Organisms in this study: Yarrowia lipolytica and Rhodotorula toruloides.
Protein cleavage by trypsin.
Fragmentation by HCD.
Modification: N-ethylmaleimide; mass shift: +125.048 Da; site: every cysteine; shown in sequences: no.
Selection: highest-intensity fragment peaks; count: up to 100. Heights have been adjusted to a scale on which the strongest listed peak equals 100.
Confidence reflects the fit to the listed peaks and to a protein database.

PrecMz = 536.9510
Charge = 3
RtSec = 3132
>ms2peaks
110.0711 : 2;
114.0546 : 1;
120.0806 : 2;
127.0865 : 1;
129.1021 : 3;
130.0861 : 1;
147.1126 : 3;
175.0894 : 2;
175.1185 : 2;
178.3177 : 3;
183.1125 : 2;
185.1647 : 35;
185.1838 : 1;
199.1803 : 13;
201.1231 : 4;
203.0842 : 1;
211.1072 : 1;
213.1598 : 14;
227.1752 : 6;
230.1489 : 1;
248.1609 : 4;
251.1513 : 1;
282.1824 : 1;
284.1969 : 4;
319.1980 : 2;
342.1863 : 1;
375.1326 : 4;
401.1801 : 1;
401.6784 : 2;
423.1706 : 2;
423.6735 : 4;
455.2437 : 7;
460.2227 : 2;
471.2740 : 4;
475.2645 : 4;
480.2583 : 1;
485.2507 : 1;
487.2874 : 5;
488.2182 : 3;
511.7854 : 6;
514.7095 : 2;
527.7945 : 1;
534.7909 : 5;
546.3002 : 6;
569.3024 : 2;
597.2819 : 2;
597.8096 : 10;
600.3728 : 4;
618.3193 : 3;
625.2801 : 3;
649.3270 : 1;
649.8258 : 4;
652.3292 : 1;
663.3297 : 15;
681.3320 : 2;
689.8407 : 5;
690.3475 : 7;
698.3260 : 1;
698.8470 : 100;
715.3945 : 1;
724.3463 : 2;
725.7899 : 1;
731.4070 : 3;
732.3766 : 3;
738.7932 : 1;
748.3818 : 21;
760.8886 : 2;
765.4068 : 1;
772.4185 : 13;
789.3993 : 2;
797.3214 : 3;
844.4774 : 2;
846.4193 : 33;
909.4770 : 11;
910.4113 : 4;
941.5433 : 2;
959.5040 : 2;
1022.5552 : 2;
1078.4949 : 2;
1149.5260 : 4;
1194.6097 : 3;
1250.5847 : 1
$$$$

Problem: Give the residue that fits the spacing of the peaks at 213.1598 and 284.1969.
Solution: The distance between the peaks is 71.0371, which fits the residue mass of alanine (A), 71.0371.

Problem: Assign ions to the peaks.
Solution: y1 +K 147.1126 | y2 +T 248.1609 | y3 +A 319.1980 | y5 +PA 487.2874 | y6 +L 600.3728 | y7 +D 715.3945 | y8 +G 772.4185 | y9 +H 909.4770 | y9++ 455.2437 | y10 +I 1022.5552 | y10++ 511.7854 | y11++ +D 569.3024 | y12 +G 1194.6097 | y12++ 597.8096 | y13++ +M 663.3297 | y14++ +A 698.8470 | y15++ +V 748.3818 | b2 +IV 213.1598 | b3 +A 284.1969 | y1-H2O 129.1021 | y1-NH3 130.0861 | y2-H2O 230.1489 | y14-H2O++ 689.8407 | a2 185.1647 | int(AM-CO) 175.0894 | int(AM) 203.0842 | int(IH) 251.1513 | int(LPA) 282.1824 | int(AMGD) 375.1326 | imm(H) 110.0711 | y14-H2O++ iso1 690.3475

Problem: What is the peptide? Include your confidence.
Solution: IVAMGDIHGDLPAATK
Reliability: 99%
Other contenders: none close

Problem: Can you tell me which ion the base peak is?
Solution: That peak, m/z 698.8470, is y14++: the last 14 residues (AMGDIHGDLPAATK), charge 2+.

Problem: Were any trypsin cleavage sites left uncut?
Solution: No missed sites.

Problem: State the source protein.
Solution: RHTO0S01e15412g1_1 (RHTO0S_01e15412g, A0A061AN36, Rhodotorula toruloides), residues 76 to 91 (not unique: other genes encoding it, 2).